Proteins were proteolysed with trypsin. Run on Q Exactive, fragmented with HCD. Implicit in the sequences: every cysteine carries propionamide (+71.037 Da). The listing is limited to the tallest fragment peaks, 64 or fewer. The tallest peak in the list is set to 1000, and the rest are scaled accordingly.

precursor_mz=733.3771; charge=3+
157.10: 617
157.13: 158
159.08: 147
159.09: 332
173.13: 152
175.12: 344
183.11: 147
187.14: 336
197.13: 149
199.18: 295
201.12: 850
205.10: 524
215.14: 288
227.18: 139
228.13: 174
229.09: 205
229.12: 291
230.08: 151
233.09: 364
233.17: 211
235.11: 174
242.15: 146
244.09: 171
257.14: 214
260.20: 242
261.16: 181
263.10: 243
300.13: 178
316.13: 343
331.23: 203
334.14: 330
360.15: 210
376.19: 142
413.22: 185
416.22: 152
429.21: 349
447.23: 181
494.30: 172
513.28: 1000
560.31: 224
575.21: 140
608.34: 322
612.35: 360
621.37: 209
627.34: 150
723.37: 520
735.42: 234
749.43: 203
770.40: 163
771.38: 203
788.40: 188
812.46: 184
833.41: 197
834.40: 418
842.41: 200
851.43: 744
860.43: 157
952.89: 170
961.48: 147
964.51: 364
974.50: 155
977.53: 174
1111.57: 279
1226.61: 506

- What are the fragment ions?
  260.20 y2 +LK, 331.23 y3 +A, 494.30 y4 +Y, 608.34 y5 +N, 723.37 y6 +D, 851.43 y7 +Q, 964.51 y8 +I, 1111.57 y9 +F, 1226.61 y10 +D, 233.09 b2 +TM, 334.14 b3 +T, 447.23 b4 +I, 560.31 b5 +I, 788.40 b7 +NN, 833.41 y7-H2O, 834.40 y7-NH3, 974.50 y17-H2O 2+, 316.13 b3-H2O, 429.21 b4-H2O, 842.41 b8-NH3, 205.10 a2, 187.14 TI-CO internal, 197.13 TI-H2O internal, 199.18 II-CO internal, 201.12 ID-CO internal, 215.14 TI internal, 227.18 II internal, 228.13 IN internal, 229.09 NN internal, 229.12 ID internal, 230.08 DN internal, 233.17 FI-CO internal, 235.11 YA internal, 242.15 IQ internal, 244.09 QD internal, 261.16 FI internal, 263.10 DF internal, 300.13 NNA internal, 376.19 IDF internal, 413.22 INNA internal

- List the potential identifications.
  TMTIINNAIDFIQDNYALK, 99%

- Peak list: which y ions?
  y2, y3, y4, y5, y6, y7, y8, y9 and y10.

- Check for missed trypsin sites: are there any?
  Missed sites: 0.